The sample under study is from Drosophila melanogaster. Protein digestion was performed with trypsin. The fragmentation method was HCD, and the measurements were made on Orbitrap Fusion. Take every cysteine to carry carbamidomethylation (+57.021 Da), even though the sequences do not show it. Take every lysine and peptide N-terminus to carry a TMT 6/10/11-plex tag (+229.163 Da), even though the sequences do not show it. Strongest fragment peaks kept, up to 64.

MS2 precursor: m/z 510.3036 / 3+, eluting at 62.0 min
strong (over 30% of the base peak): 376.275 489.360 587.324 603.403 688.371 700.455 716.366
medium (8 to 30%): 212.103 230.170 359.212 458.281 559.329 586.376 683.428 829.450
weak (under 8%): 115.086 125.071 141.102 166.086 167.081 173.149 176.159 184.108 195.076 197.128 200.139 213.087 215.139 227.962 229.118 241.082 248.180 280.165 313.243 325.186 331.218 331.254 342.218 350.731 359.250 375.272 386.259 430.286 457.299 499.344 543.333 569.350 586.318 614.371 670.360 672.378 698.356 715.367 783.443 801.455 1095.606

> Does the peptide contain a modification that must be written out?
No modification to report.

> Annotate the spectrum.
  376.275 y1
  489.360 y2
  603.403 y3
  700.455 y4
  350.731 y4²⁺
  359.212 b1
  458.281 b2
  587.324 b3
  716.366 b4
  829.450 b5
  359.250 y1-NH3
  586.376 y3-NH3
  683.428 y4-NH3
  342.218 y4-NH3²⁺
  698.356 b4-H2O
  331.218 a1
  430.286 a2
  559.329 a3
  688.371 a4
  801.455 a5
  184.108 int. PN-CO
  212.103 int. PN
  229.118 int. VE
  325.186 int. LPN
  230.170 intact tag

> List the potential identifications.
EVEELPNLK
Confidence: 0.99